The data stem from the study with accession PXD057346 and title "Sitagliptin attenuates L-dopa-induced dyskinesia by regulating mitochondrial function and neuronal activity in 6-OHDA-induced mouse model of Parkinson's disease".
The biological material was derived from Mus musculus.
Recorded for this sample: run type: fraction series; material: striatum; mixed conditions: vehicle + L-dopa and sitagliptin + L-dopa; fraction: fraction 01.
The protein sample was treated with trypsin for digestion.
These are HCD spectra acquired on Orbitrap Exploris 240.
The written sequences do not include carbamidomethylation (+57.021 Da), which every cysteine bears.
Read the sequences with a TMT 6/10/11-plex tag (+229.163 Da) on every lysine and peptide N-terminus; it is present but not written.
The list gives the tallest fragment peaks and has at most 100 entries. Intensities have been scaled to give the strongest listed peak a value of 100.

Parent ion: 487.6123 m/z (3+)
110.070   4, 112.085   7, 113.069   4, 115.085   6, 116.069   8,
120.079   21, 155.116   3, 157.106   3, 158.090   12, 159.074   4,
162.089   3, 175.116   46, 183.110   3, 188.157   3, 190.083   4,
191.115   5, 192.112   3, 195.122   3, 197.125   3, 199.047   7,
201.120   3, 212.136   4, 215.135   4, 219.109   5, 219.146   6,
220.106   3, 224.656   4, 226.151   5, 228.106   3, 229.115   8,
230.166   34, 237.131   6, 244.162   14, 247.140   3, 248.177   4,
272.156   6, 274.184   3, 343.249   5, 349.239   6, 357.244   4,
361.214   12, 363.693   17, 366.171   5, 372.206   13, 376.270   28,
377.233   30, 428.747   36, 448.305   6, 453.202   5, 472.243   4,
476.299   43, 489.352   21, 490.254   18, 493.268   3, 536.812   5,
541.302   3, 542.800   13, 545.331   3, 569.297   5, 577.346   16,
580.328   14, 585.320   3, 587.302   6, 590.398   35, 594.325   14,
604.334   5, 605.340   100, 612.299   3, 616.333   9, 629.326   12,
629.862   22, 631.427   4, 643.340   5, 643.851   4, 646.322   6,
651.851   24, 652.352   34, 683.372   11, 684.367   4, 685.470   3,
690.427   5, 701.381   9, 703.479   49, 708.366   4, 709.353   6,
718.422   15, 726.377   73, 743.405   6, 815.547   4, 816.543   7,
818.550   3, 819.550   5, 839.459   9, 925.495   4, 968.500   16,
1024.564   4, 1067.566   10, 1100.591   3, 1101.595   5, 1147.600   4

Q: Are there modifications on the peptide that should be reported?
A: Nope.

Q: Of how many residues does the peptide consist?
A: Peptide length = 10 residues.

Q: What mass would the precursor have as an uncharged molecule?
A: The neutral mass is 1459.815 Da, from (m/z − 1.00728) × 3.

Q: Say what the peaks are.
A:
112.09  Imm-R-NH3
120.08  Imm-F
157.11  y1-H2O
158.09  y1-NH3
175.12  y1
201.12  internal VE-CO
229.12  internal VE
230.17  cleaved tag
274.18  y2
349.24  a1
361.21  y3
363.69  y6-NH3 2+
372.21  y6 2+
377.23  b1
428.75  y7 2+
448.31  a2
472.24  y4-H2O
476.30  b2
490.25  y4
493.27  y8 2+
542.80  y9 2+
569.30  internal PRESV
577.35  a3
585.32  b8-H2O 2+
594.33  b8 2+
605.34  b3
629.33  y5-NH3
690.43  a4
718.42  b4
726.38  y6-NH3
743.41  y6
839.46  y7-NH3
968.50  y8-NH3
1067.57  y9-NH3

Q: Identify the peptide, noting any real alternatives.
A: {"FVEIPRESVR": "high, 99%"}

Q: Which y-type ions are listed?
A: y1, y2, y3, y4, y6, y7, y8 and y9.

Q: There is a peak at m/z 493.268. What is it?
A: Peak m/z 493.268 -> y8 2+: the last 8 residues (EIPRESVR), charge 2+.